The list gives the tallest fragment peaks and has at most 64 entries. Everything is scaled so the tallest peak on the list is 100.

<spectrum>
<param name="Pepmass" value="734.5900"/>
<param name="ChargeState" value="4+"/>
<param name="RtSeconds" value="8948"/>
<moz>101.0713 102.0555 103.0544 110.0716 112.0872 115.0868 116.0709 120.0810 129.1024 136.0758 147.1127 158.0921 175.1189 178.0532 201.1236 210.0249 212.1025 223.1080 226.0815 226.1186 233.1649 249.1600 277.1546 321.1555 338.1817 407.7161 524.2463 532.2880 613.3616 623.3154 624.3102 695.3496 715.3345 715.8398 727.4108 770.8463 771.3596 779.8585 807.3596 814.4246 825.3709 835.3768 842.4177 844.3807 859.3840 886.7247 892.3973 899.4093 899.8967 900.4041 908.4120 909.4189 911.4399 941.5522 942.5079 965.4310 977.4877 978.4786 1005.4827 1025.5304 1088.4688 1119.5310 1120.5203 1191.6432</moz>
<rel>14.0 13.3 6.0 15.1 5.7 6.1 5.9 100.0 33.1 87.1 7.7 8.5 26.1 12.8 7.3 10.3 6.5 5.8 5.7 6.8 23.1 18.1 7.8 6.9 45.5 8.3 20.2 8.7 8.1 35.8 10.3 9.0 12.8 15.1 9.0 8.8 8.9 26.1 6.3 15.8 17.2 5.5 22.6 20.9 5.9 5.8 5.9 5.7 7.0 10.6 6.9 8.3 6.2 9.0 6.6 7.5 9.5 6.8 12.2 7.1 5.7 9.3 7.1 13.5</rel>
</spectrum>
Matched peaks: 175.1189: y(1) | 338.1817: y(2) | 524.2463: y(4) | 623.3154: y(5) | 825.3709: y(7) | 715.3345: y(12)²⁺ | 779.8585: y(13)²⁺ | 844.3807: y(14)²⁺ | 908.4120: y(15)²⁺ | 965.4310: y(16)²⁺ | 532.2880: b(4) | 695.3496: b(5) | 842.4177: b(6) | 1005.4827: b(7) | 1119.5310: b(8) | 158.0921: y(1)-NH3 | 321.1555: y(2)-NH3 | 807.3596: y(7)-H2O | 770.8463: y(13)-H2O²⁺ | 835.3768: y(14)-H2O²⁺ | 899.4093: y(15)-H2O²⁺ | 899.8967: y(15)-NH3²⁺ | 233.1649: a(2) | 814.4246: a(6) | 977.4877: a(7) | 101.0713: imm(Q) | 102.0555: imm(E) | 112.0872: imm(R-NH3) | 120.0810: imm(F) | 136.0758: imm(Y) | 715.8398: y(12)²⁺ iso1 | 900.4041: y(15)-NH3²⁺ iso1
First choice: FLDRYFYNQEESVRFDSDVGEYR isolated at M+1
Probability correct: 0.90
Modifications: none; Calculated mass: 2933.3257 Da; Explained intensity: 68%; Backbone bonds with an ion: 13 of 22; Observed mass: 2934.331 Da (M+1 peak)

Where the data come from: The biological source of the sample is Homo sapiens. Recorded for this sample: material: peripheral blood mononuclear cells; treatment: inflammatory stimulation; extract: cytoplasmic protein fraction; method: Q Exactive, shotgun LC-MS/MS. Ion dissociation was performed by HCD.